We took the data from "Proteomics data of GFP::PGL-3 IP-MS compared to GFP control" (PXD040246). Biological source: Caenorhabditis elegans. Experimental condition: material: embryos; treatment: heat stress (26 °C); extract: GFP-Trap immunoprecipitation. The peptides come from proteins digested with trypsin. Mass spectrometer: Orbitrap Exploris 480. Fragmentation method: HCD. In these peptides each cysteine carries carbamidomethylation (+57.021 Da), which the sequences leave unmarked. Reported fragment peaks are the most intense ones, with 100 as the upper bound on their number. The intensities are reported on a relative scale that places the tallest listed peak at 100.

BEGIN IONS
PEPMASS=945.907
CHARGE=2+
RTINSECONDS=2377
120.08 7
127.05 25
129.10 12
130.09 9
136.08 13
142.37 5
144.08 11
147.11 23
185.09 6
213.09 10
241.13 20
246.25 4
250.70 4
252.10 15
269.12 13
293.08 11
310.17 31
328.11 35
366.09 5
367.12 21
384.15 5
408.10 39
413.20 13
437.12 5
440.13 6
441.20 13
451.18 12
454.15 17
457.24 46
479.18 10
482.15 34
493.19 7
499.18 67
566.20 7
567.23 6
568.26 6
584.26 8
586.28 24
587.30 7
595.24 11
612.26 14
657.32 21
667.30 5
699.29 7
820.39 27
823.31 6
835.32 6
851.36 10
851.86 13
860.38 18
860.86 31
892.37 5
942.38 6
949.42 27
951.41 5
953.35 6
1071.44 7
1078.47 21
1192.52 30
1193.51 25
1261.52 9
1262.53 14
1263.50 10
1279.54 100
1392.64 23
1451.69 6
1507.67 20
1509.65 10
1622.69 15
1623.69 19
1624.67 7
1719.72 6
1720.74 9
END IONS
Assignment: no peptide assigned